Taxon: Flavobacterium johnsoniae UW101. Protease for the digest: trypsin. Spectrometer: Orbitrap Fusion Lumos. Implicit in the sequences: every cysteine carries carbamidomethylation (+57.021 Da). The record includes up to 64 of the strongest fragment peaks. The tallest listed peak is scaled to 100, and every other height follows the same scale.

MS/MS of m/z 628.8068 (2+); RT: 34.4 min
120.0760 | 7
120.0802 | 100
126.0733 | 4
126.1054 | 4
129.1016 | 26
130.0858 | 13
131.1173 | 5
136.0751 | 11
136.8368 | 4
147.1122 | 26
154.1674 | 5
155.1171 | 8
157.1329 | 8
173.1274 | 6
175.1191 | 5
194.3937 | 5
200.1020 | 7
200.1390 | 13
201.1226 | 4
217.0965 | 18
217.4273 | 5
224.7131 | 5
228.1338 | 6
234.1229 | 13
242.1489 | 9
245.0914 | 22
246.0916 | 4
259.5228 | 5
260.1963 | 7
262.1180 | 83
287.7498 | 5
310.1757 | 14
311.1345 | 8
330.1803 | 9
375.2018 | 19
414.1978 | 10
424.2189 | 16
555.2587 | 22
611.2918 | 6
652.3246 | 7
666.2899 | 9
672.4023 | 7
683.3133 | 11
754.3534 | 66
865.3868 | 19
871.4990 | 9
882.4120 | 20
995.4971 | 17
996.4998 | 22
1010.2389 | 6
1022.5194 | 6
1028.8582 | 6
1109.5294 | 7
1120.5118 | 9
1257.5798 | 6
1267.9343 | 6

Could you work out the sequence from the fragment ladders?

Converting the precursor at m/z 628.8068 (2+) to neutral mass gives 1255.599 Da.

y ladder as read from the C-terminus, with water plus a proton (19.018) as the base:
y1 147.1122: +128.0944 = K
y2 310.1757: +163.0635 = Y
y3 424.2189: +114.0432 = N
y4 555.2587: +131.0398 = M
y5 683.3133: +128.0546 = Q
y6 754.3534: +71.0401 = A
y7 882.4120: +128.0586 = Q
y8 995.4971: +113.0851 = L/I
y9 1109.5294: +114.0323 = N
Beyond the last y ion, up to the whole peptide (MH+): 147.08 = F

b ladder, read from the N-terminal end, beginning with a proton (1.007):
b2 262.1180: +261.1107 = a gap that could be F + N
b3 375.2018: +113.0838 = L/I

Peptide: FNLQAQMNYK | calculated mass: 1255.602 Da. The masses do not tell L from I, so that choice is not read from the ladders.

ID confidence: 99%
What each peak is:
  120.08 immonium F
  129.10 y1-H2O
  130.09 y1-NH3
  136.08 immonium Y
  147.11 y1
  200.10 QA internal
  200.14 NL-CO internal
  228.13 NL internal
  234.12 a2
  242.15 LQ internal
  245.09 b2-NH3
  246.09 MN internal
  262.12 b2
  310.18 y2
  375.20 b3
  424.22 y3
  555.26 y4
  666.29 y5-NH3
  683.31 y5
  754.35 y6
  865.39 y7-NH3
  882.41 y7
  995.50 y8
  996.50 y8 iso1
  1109.53 y9